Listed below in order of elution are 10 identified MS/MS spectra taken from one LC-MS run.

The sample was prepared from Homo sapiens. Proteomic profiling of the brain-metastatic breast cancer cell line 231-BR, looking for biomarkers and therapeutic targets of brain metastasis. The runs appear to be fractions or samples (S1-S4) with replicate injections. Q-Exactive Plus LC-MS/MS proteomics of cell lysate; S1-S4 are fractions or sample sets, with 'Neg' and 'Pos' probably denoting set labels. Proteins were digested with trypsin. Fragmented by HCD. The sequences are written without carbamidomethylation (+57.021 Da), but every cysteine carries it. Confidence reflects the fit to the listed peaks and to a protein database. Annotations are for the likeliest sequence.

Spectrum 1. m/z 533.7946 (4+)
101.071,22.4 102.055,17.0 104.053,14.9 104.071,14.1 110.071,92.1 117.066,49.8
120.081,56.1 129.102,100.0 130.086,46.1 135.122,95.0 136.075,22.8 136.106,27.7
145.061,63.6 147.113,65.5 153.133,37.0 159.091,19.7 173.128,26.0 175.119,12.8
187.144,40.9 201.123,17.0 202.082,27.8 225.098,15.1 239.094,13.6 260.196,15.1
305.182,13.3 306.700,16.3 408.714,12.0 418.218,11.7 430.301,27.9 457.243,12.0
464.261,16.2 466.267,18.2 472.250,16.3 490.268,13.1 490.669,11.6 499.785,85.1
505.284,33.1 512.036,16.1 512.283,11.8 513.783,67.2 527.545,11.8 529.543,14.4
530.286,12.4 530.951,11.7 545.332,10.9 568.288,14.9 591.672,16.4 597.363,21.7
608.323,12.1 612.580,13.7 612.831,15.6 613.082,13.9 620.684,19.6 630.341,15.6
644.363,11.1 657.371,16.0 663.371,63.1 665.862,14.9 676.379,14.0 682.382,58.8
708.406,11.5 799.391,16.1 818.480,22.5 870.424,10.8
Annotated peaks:
mz,ion
102.055,imm. E
110.071,imm. H
117.066,a2
129.102,y1-H2O
130.086,y1-NH3
145.061,b2
147.113,y1
187.144,y3++
202.082,b3
260.196,y2
430.301,y4
512.036,y19++++
512.283,y19++++ M+1
545.332,y5
568.288,b16+++
591.672,y15+++
597.363,y10++
620.684,y16+++
644.363,y17+++
663.371,y18+++
682.382,y19+++
818.480,y14++
Best hit: SGGASHSELIHNLRKN(deam)GIIK - 0.95
Mods: deamidation on N16; Precursor mass error: -0.2 ppm; Explained intensity: 47%; Protein match: Protein-L-isoaspartate(D-aspartate) O-methyltransferase (PCMT1, P22061); Protein positions: 5-24

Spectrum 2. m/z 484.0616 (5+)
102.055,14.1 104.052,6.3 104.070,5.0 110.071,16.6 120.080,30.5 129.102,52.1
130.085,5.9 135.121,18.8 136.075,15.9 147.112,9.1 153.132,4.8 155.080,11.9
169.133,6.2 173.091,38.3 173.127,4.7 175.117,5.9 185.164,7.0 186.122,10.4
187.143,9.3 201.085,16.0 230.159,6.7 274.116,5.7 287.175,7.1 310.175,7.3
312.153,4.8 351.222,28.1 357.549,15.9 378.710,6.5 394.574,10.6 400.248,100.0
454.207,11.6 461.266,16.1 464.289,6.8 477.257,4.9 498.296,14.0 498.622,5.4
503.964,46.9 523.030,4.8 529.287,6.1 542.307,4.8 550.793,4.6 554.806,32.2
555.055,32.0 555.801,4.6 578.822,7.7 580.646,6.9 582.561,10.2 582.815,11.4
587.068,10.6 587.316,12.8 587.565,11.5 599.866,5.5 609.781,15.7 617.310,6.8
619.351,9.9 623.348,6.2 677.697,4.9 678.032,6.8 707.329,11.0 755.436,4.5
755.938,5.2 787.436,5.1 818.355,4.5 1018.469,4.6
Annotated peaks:
mz,ion
102.055,imm. E
129.102,y1-H2O
130.085,y1-NH3
136.075,imm. Y
147.112,y1
173.091,a2
201.085,b2
230.159,y3++
312.153,int DPV
351.222,y5++
400.248,y9+++
454.207,b8++
498.296,int DLRL
503.964,y12+++
542.307,y13+++
580.646,y14+++
599.866,y9++
609.781,b11++
623.348,y15+++
677.697,y16+++
678.032,y16+++ M+1
755.436,y12++
755.938,y12++ M+1
Best hit: AEGKYKDDPVDLRLDIERRK - 0.99
Mods: none; Precursor mass error: -6.4 ppm; Explained intensity: 51%; Protein match: Thyroid hormone receptor-associated protein 3 (THRAP3, Q9Y2W1); Protein positions: 706-725

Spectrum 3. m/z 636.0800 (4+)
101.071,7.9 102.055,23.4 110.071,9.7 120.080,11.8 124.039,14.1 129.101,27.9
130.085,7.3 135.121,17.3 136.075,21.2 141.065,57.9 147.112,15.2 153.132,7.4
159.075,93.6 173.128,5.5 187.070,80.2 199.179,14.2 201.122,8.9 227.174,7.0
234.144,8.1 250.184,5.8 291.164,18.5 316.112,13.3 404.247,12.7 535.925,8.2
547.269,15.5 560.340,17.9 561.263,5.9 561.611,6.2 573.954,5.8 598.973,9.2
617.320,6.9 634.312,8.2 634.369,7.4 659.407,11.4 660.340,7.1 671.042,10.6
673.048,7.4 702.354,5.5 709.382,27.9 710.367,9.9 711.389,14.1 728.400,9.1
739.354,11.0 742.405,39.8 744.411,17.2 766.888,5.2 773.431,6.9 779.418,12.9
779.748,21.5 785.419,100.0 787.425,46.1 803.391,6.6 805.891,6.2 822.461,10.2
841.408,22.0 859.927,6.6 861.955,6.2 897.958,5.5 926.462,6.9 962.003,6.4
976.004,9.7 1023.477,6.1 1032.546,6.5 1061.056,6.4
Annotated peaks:
mz,ion
101.071,imm. Q
102.055,imm. E
110.071,imm. H
129.101,y1-H2O
130.085,y1-NH3
136.075,imm. Y
147.112,y1
159.075,a2
187.070,b2
234.144,y2
291.164,y3
316.112,b3
404.247,y4
535.925,b14+++
560.340,y6
659.407,y7
671.042,y18+++
709.382,y19+++
739.354,b13++
742.405,y20+++
785.419,y21+++
803.391,b14++
822.461,y8
859.927,b15++
Best hit: GEEVDVARAERQHQLYVGVLGSK via the M+1 peak - 0.90
Mods: none; Explained intensity: 56%; Protein match: N(G),N(G)-dimethylarginine dimethylaminohydrolase 1 (DDAH1, O94760); Protein positions: 35-57

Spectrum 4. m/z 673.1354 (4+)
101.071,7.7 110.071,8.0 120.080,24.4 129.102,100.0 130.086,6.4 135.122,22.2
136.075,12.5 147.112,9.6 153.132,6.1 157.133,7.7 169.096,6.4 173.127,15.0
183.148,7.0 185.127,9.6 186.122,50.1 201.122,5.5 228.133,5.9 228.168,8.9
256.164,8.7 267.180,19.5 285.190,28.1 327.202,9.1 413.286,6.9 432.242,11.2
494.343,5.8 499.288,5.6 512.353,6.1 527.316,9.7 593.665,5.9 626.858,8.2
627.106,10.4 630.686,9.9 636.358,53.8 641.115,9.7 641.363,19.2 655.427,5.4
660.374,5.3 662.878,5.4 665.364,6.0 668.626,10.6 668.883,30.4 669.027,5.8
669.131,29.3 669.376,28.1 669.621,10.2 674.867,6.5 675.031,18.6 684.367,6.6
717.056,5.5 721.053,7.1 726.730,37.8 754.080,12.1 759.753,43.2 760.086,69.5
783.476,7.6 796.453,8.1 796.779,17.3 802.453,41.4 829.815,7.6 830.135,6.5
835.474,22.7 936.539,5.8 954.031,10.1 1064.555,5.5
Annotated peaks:
mz,ion
120.080,imm. F
129.102,y1-H2O
130.086,y1-NH3
147.112,y1
169.096,b2-NH3
173.127,int VT-CO
186.122,b2
201.122,int VT
228.168,int KV
256.164,int VGV
267.180,b3-H2O
285.190,b3
413.286,b4
494.343,b5-H2O
512.353,b5
626.858,y24++++
627.106,y24++++ M+1
636.358,y18+++
660.374,y12++
668.626,p-H2O++++
668.883,p-NH3++++
669.131,p-NH3++++ M+1
669.376,p-NH3++++ M+2
669.621,p-NH3++++ M+3
726.730,y21+++
759.753,y22+++
760.086,y22+++ M+1
802.453,y23+++
835.474,y24+++
954.031,y18++
Best hit: GKVKVGVN(deam)GFGRIGRLVTRAAFNSGK - 0.85; something else - 0.15
Mods: deamidation on N8; Precursor mass error: -6.5 ppm; Explained intensity: 70%; Protein match: Glyceraldehyde-3-phosphate dehydrogenase (GAPDH, P04406); Protein positions: 2-27

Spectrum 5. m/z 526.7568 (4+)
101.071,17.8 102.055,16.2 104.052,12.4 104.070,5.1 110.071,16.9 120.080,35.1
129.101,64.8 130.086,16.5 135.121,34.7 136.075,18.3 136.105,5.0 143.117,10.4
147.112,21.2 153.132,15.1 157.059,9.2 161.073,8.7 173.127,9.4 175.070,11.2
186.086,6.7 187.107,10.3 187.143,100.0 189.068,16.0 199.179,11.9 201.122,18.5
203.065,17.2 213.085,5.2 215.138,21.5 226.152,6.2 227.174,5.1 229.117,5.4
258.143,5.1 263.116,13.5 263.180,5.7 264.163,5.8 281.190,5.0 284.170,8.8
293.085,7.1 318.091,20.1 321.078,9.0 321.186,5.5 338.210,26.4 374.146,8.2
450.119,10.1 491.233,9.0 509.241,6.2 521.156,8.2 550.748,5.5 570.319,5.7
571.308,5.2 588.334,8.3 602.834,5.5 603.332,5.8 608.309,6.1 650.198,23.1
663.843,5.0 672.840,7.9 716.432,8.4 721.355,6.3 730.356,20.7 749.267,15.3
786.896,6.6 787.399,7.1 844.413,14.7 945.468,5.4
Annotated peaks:
mz,ion
101.071,imm. Q
102.055,imm. E
110.071,imm. H
120.080,imm. F
129.101,y1-H2O
130.086,y1-NH3
147.112,y1
187.143,a2
215.138,b2
284.170,y2
318.091,int SDD
663.843,y11-H2O++
672.840,y11++
721.355,y12-H2O++
730.356,y12++
786.896,y13++
787.399,y13++ M+1
844.413,y14++
945.468,y7
Best hit: TLSDDLDEAAKEFQEKHK - 0.90
Mods: none; Precursor mass error: -6.6 ppm; Explained intensity: 48%; Protein match: RNA cytidine acetyltransferase (NAT10, Q9H0A0); Protein positions: 932-949

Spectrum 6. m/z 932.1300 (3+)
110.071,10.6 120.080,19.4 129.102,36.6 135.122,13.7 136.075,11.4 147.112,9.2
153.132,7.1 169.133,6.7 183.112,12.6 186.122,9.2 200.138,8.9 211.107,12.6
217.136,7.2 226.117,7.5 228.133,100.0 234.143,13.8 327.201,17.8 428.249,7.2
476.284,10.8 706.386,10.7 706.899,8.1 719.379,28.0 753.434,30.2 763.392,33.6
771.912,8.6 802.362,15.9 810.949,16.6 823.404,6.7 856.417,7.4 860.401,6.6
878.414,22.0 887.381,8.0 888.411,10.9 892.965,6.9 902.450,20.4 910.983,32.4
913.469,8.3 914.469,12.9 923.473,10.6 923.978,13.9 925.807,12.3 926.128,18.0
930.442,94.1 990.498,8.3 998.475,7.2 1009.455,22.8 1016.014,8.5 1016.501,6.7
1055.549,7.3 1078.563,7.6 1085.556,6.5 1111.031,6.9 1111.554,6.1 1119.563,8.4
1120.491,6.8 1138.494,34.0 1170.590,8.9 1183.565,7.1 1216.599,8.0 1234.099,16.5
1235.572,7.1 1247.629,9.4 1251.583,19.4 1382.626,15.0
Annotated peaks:
mz,ion
129.102,y1-H2O
147.112,y1
200.138,a2
211.107,b2-NH3
228.133,b2
234.143,y2
327.201,b3
428.249,b4
476.284,y4
706.386,b12++
763.392,y7
771.912,b13++
860.401,y8-H2O
878.414,y8
892.965,b15++
925.807,p-H2O+++
926.128,p-NH3+++
990.498,y17++
1009.455,y9
1016.014,b17++
1055.549,b9
1120.491,y10-H2O
1138.494,y10
1170.590,b10
1183.565,y20++
1216.599,b21++
1234.099,y21++
1251.583,y11
1382.626,y12
Best hit: LNVTEQEKIDKLMIEMDGTENKSK via the M+1 peak - 0.90
Mods: none; Explained intensity: 50%; Protein match: Alpha-enolase (ENO1, P06733); Protein positions: 82-105

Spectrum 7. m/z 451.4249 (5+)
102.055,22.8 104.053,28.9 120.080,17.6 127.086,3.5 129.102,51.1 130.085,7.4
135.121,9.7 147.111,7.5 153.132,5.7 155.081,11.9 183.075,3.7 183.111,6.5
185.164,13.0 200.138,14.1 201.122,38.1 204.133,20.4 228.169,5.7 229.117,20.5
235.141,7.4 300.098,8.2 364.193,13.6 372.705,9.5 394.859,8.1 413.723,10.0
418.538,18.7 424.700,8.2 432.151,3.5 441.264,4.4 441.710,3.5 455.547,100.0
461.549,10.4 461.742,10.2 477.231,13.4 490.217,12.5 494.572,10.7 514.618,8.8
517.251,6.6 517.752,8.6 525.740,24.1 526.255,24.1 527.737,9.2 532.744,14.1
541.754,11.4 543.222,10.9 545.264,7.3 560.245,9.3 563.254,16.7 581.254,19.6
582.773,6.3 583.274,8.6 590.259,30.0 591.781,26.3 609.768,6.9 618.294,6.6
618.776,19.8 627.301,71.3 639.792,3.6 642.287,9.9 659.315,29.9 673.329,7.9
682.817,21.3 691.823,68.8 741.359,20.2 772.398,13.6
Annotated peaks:
mz,ion
102.055,imm. E
104.053,imm. M
120.080,imm. F
129.102,y1-H2O
130.085,y1-NH3
147.111,y1
201.122,int VE-CO
204.133,y2
228.169,b2
229.117,int VE
394.859,y10+++
418.538,y11+++
432.151,int EGMN
461.549,y12+++
461.742,y8++
494.572,y13+++
517.752,y9-NH3++
545.264,y5-NH3
582.773,y10-H2O++
583.274,y10-NH3++
591.781,y10++
618.294,y11-H2O++
627.301,y11++
642.287,b6-NH3
659.315,b6
682.817,y12-H2O++
691.823,y12++
741.359,y13++
772.398,b7
Best hit: VKEGMNIVEAMERFGSRN(deam)GK - 0.90
Mods: deamidation on N18; Precursor mass error: -7.1 ppm; Explained intensity: 55%; Protein match: Peptidyl-prolyl cis-trans isomerase A (PPIA, P62937); Protein positions: 132-151

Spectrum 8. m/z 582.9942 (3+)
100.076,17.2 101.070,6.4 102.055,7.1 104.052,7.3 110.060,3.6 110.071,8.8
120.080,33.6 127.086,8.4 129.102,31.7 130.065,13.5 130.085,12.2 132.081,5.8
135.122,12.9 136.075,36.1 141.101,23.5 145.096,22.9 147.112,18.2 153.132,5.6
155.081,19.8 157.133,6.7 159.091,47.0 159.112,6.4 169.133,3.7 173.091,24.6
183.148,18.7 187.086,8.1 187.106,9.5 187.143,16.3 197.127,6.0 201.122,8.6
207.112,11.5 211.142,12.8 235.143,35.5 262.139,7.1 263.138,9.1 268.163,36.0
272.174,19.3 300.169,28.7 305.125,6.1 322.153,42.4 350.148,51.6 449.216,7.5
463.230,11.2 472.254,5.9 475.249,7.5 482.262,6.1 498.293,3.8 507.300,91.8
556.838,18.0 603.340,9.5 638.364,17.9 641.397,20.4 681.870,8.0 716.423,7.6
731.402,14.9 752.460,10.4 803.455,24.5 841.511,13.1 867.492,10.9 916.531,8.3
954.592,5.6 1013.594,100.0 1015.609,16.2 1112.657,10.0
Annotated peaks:
mz,ion
129.102,y1-H2O
130.085,y1-NH3
136.075,imm. Y
145.096,a2
147.112,y1
155.081,b2-H2O
159.091,imm. W
169.133,int VP-CO
173.091,b2
183.148,int PL-CO
197.127,int VP
201.122,int LS
211.142,int PL
235.143,int YV-CO
262.139,y2
263.138,int YV
268.163,b3-H2O
272.174,int LW-CO
300.169,int LW
322.153,int WY-CO
350.148,int WY
449.216,int WYV
463.230,int LWY
472.254,b4
475.249,y4
498.293,y9-H2O++
507.300,y9++
556.838,y10++
603.340,y5
638.364,y11++
716.423,y6
731.402,y12++
803.455,y7
916.531,y8
1013.594,y9
1112.657,y10
Best hit: ATLWYVPLSLKNVDK - 0.99
Mods: none; Precursor mass error: -6.2 ppm; Explained intensity: 73%; Protein match: Cytosolic acyl coenzyme A thioester hydrolase (ACOT7, O00154); Protein positions: 158-172

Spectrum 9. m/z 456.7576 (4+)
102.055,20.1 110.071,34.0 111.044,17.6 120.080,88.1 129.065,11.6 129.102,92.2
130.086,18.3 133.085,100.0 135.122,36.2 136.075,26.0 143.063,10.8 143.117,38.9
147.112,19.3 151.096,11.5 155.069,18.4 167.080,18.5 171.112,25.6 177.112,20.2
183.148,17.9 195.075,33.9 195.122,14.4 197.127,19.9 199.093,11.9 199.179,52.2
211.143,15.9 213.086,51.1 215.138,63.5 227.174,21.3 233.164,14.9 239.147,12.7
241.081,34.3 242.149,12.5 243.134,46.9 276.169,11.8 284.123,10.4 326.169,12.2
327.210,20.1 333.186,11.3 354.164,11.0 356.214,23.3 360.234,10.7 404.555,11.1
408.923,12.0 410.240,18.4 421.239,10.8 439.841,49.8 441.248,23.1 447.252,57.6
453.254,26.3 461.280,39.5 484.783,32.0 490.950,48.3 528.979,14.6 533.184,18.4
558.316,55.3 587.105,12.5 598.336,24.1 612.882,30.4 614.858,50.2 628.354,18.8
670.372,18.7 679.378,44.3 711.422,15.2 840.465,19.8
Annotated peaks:
mz,ion
102.055,imm. E
110.071,imm. H
120.080,imm. F
129.102,y1-H2O
130.086,y1-NH3
147.112,y1
213.086,a2
241.081,b2
326.169,a3
354.164,b3
356.214,y6++
360.234,y3
410.240,y10+++
453.254,y11+++
461.280,y4
484.783,y8++
490.950,y12+++
558.316,y9++
598.336,y5
614.858,y10++
670.372,y11-H2O++
679.378,y11++
711.422,y6
840.465,y7
Best hit: (pyro)-QELLELFKELHTGRK - 0.99
Mods: cyclisation to pyroglutamate on the N-terminus; Precursor mass error: +3.9 ppm; Explained intensity: 45%; Protein match: Large subunit GTPase 1 homolog (LSG1, Q9H089); Protein positions: 367-381

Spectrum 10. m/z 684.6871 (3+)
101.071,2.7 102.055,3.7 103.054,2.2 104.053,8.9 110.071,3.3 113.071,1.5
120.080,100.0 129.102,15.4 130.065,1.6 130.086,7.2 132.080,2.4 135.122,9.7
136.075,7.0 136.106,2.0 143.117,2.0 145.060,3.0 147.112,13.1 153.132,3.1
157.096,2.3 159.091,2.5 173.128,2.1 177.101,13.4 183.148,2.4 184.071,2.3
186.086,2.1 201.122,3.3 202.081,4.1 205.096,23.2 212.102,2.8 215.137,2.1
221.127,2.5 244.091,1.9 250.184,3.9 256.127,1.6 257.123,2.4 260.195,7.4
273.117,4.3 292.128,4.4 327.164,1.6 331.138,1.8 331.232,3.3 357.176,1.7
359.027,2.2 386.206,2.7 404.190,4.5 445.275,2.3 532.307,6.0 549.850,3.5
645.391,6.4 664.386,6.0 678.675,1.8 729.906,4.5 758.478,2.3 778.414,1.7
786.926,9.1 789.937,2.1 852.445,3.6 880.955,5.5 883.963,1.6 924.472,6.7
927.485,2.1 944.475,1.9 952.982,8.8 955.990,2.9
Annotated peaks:
mz,ion
102.055,imm. E
104.053,imm. M
120.080,imm. F
129.102,y1-H2O
130.086,y1-NH3
145.060,int GS
147.112,y1
173.128,int LS-CO
177.101,a2
184.071,int SN-H2O
186.086,int NA
201.122,int LS
202.081,int SN
205.096,b2
244.091,int NE
260.195,y2
273.117,int SNA
292.128,b3
331.138,b4-H2O
331.232,y3
357.176,int INE
445.275,y4
532.307,y5
645.391,y6
664.386,y12++
678.675,p-H2O+++
729.906,y13++
758.478,y7
778.414,y14-NH3++
786.926,y14++
852.445,y15++
880.955,y16++
924.472,y17++
952.982,y18++
Best hit: FGSGMNMGRINEILSNALK - 0.99
Mods: none; Precursor mass error: +5.0 ppm; Explained intensity: 77%; Protein match: Heterogeneous nuclear ribonucleoprotein M (HNRNPM, P52272); Protein positions: 363-381